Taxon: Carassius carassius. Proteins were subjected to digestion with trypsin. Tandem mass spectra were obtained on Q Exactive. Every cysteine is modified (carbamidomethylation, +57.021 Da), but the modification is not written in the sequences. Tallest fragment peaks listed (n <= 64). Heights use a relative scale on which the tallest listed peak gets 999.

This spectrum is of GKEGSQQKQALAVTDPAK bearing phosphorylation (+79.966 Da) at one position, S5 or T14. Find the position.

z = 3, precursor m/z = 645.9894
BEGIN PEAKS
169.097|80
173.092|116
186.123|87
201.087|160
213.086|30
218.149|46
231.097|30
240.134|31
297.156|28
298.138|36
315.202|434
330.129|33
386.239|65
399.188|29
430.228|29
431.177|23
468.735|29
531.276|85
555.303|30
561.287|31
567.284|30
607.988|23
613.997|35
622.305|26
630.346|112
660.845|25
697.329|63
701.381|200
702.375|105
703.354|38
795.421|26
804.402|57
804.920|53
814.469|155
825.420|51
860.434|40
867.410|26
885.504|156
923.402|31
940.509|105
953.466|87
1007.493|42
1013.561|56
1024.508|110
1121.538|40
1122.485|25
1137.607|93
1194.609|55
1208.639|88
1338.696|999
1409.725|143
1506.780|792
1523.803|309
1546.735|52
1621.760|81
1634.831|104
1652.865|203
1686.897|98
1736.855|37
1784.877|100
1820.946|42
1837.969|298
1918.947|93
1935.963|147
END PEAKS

The position is S5, as in GKEGS[Phospho]QQKQALAVTDPAK. For y7 at 701.381, y8 at 814.469 and y9 at 885.504, S5 gives a match and placement on T14 gives none.

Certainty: confident
Marked peaks: 315.20 = y3; 1652.87 = y16-H3PO4; 701.38 = y7; 885.50 = y9; 814.47 = y8; 1935.96 = parent; 630.35 = y6; 1024.51 = b10-H3PO4; 1137.61 = b11-H3PO4; 1208.64 = b12-H3PO4; 186.12 = b2; 531.28 = y5; 1621.76 = b15; 169.10 = b2-NH3; 697.33 = b7-H3PO4; 1013.56 = y10; 825.42 = b8-H3PO4; 218.15 = y2; 298.14 = b3-NH3; 923.40 = b8; 213.09 = int DP; 430.23 = y4; 297.16 = b3-H2O; 867.41 = y16-NH3++; 1122.49 = b10